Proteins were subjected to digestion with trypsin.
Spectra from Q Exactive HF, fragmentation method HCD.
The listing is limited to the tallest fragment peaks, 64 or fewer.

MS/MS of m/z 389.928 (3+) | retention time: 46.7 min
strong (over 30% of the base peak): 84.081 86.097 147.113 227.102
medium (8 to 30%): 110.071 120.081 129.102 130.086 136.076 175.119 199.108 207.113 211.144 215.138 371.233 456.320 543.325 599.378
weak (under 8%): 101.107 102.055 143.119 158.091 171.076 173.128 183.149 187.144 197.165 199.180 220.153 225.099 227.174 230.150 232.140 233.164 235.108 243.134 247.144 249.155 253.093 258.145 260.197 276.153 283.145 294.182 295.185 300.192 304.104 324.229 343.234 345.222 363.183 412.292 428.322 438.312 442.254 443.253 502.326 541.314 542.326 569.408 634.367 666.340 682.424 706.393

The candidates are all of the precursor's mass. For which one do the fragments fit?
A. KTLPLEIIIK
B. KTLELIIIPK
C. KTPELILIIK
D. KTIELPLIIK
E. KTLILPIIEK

(E)
b and y ion matches: 6 for A, 3 for B, 5 for C, 6 for D and 9 for E.

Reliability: near certain, 99%
Peak assignments:
  147.113 y1
  276.153 y2
  502.326 y4
  599.378 y5
  300.192 y5²⁺
  230.150 b2
  343.234 b3
  456.320 b4
  569.408 b5
  129.102 y1-H2O
  130.086 y1-NH3
  258.145 y2-H2O
  371.233 y3-H2O
  438.312 b4-H2O
  220.153 b4-NH3²⁺
  101.107 a1
  428.322 a4
  324.229 int(ILP)
  84.081 Imm-K-NH3
  86.097 Imm-L/I
  102.055 Imm-E